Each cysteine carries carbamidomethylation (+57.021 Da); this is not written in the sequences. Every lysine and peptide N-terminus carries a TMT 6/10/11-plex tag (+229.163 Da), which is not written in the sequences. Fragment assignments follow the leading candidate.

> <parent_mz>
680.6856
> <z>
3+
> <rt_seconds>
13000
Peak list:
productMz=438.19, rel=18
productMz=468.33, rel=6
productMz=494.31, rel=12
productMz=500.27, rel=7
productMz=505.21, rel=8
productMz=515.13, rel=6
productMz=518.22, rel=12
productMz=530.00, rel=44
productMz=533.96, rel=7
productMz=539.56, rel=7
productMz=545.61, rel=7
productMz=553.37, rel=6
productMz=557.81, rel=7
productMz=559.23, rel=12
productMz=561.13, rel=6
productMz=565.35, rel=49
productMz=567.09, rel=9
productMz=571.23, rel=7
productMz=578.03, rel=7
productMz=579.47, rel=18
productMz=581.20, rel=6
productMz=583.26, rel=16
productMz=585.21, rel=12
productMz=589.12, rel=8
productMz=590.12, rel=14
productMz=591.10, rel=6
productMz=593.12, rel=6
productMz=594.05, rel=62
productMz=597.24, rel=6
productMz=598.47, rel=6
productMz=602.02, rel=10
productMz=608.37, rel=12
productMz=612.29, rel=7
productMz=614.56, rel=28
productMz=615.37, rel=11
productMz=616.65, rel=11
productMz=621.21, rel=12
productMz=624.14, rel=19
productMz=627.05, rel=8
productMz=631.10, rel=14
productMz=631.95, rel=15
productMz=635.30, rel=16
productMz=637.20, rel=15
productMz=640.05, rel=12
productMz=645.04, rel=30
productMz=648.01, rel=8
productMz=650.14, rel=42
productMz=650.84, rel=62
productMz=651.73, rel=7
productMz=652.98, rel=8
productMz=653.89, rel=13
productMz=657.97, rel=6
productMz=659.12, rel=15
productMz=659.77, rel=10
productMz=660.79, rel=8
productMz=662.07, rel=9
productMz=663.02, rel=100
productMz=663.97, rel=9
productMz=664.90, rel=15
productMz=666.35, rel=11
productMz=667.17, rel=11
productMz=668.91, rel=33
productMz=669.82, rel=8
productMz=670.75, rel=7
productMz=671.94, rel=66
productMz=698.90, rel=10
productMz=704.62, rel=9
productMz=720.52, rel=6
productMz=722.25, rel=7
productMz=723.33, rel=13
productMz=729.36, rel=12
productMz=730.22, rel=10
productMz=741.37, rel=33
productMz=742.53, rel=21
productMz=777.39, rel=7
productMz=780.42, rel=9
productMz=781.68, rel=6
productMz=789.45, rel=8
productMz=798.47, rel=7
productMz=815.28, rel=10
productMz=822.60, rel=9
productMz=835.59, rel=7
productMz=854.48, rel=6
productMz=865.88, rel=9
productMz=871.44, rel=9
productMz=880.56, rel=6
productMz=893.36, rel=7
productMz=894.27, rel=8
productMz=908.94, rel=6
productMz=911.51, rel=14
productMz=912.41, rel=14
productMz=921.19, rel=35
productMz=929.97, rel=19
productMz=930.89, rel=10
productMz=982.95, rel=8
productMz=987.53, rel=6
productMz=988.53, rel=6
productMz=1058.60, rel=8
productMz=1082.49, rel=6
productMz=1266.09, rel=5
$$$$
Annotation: 468.33 is y4, 583.26 is y5, 741.37 is y7, 854.48 is y8, 911.51 is y9, 777.39 is b5, 987.53 is b7, 1058.60 is b8, 530.00 is b8^2, 565.35 is b9^2, 594.05 is b10^2, 650.84 is b11^2, 729.36 is b13^2, 865.88 is b16^2, 929.97 is b17^2, 666.35 is y6-H2O, 723.33 is y7-H2O, 921.19 is b17-H2O^2
Match: VVYGEPIAAGLGTDGTQY - probable
Mods: only the fixed ones; Cleavages seen: 10 of 17; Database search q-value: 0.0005; Neutral mass: 2039.035 Da; Residues whose order the peaks leave open: V1-E5, P6-I7, G12-T13, G15-T16

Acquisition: The sample analysed here came from Rattus norvegicus. Sample details: strain: Han Wistar (RjHan:WI); time: 12 weeks on diet; diet: CDAA and CSAA animals mixed in one TMT plex. The peptides result from digestion with trypsin. MS instrument: Orbitrap Fusion Lumos | fragmentation: CID. Fragment tolerance: 0.5 m/z.